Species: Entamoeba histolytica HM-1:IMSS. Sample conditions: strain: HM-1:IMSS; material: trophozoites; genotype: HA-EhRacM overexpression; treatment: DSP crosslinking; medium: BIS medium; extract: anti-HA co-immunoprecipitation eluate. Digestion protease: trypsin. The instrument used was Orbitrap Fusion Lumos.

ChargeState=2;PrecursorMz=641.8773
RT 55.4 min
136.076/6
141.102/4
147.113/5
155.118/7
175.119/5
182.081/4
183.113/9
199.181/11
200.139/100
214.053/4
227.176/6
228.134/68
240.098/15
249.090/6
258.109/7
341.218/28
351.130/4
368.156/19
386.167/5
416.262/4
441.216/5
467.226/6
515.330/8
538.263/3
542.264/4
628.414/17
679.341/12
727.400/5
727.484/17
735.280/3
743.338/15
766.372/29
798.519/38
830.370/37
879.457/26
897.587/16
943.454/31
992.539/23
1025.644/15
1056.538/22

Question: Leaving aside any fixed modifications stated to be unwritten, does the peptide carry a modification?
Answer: None to report.

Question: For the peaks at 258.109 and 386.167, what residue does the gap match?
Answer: The residue matching the gap of 128.058 is glutamine (Q), residue mass 128.059.

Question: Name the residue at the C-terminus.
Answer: Arginine, symbol R.

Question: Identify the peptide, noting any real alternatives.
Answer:
  EQQVAVIVIQR (prob. 0.99)

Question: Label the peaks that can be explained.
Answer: 175.119 -> y1, 416.262 -> y3, 515.330 -> y4, 628.414 -> y5, 727.484 -> y6, 798.519 -> y7, 897.587 -> y8, 1025.644 -> y9, 258.109 -> b2, 386.167 -> b3, 240.098 -> b2-H2O, 368.156 -> b3-H2O, 467.226 -> b4-H2O, 538.263 -> b5-H2O
Probably co-isolated: NIILSGGSTM[Oxidation]FK, 2+, precursor 642.34. Ions: 147.113 -> y1, 228.134 -> b2, 341.218 -> b3, 441.216 -> y3, 542.264 -> y4, 743.338 -> y7, 830.370 -> y8, 943.454 -> y9, 1056.538 -> y10